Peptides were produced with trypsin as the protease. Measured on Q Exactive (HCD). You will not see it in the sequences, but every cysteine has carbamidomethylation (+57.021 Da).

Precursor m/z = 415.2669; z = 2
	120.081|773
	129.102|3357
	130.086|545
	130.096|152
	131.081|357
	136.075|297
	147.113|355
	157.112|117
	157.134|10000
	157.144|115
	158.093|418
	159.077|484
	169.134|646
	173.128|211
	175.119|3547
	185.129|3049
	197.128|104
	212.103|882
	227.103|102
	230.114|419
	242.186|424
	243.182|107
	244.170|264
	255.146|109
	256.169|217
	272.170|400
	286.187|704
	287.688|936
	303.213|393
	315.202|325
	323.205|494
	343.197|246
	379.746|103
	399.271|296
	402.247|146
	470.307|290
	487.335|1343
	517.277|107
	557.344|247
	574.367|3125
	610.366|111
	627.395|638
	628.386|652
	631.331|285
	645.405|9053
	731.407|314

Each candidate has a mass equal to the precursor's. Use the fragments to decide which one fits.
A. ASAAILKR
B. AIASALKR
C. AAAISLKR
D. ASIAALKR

Answer: B (AIASALKR).

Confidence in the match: 99%
Fragment assignments: [(131.081, "int. AS-CO"), (157.134, "a2+"), (158.093, "y1-NH3+"), (159.077, "int. AS"), (175.119, "y1+"), (185.129, "b2+"), (212.103, "int. ASA-H2O"), (230.114, "int. ASA"), (242.186, "int. LK"), (244.170, "y4++"), (256.169, "b3+"), (286.187, "y2-NH3+"), (287.688, "y5++"), (303.213, "y2+"), (315.202, "a4+"), (323.205, "y6++"), (343.197, "b4+"), (379.746, "y7++"), (399.271, "y3-NH3+"), (470.307, "y4-NH3+"), (487.335, "y4+"), (557.344, "y5-NH3+"), (574.367, "y5+"), (627.395, "y6-H2O+"), (628.386, "y6-NH3+"), (645.405, "y6+")]